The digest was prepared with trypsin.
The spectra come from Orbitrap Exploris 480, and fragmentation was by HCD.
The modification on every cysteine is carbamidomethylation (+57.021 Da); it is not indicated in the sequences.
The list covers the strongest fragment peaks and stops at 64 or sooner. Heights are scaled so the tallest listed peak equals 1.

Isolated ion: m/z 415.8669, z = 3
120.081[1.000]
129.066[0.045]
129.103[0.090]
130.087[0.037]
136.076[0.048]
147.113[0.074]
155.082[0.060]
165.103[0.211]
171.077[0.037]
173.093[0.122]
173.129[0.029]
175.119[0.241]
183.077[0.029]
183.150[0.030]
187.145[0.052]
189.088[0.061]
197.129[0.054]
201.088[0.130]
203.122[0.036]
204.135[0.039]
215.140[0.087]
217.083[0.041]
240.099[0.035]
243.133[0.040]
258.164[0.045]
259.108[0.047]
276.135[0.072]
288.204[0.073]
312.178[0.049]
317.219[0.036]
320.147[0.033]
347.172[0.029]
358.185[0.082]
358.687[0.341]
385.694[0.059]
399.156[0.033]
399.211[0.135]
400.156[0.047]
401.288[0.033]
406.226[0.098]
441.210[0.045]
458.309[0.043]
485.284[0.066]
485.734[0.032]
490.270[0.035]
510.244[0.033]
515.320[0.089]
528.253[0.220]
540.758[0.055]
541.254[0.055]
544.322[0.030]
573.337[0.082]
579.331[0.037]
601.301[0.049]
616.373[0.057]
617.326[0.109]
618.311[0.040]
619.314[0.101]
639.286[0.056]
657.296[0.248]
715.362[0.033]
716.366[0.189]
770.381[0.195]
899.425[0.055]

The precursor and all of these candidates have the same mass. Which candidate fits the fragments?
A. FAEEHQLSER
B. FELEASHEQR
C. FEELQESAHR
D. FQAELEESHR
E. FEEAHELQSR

(D)

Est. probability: 99%
Fragment annotation: immonium F (120.08); internal AE-CO (173.09); y1 (175.12); internal AE-H2O (183.08); internal ES-CO (189.09); internal AE (201.09); internal EL-CO (215.14); internal ES (217.08); internal EL (243.13); b2-NH3 (259.11); b2 (276.14); y2 (312.18); y5-H2O++ (320.15); b3 (347.17); y6++ (385.69); y3 (399.21); y7-H2O++ (441.21); y8++ (485.73); y4-H2O (510.24); y4 (528.25); y9-H2O++ (540.76); y9-NH3++ (541.25); y5-H2O (639.29); y5 (657.30); y6 (770.38); y7 (899.43)